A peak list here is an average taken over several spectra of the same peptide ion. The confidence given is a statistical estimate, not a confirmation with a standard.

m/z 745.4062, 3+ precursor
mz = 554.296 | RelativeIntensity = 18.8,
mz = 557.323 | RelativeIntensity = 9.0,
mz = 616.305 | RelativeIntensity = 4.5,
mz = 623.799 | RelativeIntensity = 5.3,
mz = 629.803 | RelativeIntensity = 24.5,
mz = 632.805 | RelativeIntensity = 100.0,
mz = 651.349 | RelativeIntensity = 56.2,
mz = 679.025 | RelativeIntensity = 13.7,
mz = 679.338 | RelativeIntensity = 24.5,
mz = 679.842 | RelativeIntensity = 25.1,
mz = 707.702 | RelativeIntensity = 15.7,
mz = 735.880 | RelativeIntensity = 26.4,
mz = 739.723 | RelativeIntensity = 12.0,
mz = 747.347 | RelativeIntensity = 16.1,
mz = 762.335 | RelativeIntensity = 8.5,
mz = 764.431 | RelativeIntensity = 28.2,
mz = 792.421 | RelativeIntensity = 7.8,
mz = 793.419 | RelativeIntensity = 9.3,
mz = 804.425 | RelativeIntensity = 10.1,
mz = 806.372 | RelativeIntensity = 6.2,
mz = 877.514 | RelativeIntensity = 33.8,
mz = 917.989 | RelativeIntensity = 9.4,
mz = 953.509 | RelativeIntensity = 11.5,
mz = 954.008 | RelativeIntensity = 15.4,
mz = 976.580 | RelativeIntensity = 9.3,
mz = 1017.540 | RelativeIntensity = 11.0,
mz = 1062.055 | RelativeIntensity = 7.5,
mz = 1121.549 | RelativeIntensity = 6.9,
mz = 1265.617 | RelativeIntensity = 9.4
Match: LSQANLHEVEHVIIPEHLR
Confidence: 99%
Competing matches: none found
Calculated monoisotopic mass: 2233.1967 Da | Share of listed intensity explained: 66% | Cleavages seen: 11 of 18
Annotated peaks:
554.296 → y_4
557.323 → y_9(2+)
629.803 → b_11(2+)
651.349 → y_5
679.338 → b_12(2+)
679.842 → b_12(2+) iso1
707.702 → y_18(3+)
735.880 → b_13(2+)
739.723 → precursor-17(3+)
764.431 → y_6
792.421 → b_14(2+)
804.425 → y_13(2+)
877.514 → y_7
917.989 → y_15(2+)
953.509 → y_16(2+)
954.008 → y_16(2+) iso1
976.580 → y_8
1017.540 → y_17(2+)
1121.549 → b_10

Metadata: This sample is of Zea mays origin. Fragmentation mode: CID.